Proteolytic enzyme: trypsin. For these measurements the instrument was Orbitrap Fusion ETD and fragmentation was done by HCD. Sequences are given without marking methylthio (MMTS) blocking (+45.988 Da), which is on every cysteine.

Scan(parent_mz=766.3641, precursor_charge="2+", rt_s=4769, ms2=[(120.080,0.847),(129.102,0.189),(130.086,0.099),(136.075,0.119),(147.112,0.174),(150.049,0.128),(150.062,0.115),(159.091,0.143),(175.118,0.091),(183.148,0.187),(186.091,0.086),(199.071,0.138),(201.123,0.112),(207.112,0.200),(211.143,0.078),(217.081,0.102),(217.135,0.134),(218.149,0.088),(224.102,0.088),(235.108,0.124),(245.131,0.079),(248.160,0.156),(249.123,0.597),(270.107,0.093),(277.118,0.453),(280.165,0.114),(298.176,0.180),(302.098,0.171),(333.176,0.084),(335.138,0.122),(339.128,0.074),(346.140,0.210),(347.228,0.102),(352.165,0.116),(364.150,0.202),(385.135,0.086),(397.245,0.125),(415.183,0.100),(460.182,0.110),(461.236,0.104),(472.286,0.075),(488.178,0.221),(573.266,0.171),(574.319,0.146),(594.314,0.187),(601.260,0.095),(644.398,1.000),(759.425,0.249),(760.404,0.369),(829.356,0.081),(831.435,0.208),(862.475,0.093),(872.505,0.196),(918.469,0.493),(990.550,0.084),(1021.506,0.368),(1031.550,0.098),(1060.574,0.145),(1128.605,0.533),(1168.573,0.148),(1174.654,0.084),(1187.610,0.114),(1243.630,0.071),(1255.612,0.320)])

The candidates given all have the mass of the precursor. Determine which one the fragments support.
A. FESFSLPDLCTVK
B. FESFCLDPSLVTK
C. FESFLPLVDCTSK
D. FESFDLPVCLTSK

B. Matched b and y ions per candidate: 7 for A, 11 for B, 6 for C and 6 for D.

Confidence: very high
What each peak is:
y6	644.398
imm F	120.080
a2	249.123
b2	277.118
y9	1021.506
y11	1255.612
y7	759.425
b3-H2O	346.140
b3	364.150
int(SF-CO)	207.112
y8	872.505
y1-H2O	129.102
int(PSL)	298.176
y1	147.112
y2	248.160
y10	1168.573
int(ES-H2O)	199.071
int(PSLV)	397.245
int(SF)	235.108
int(PSL-H2O)	280.165
int(SL)	201.123
int(ES)	217.081
y3	347.228
y1-NH3	130.086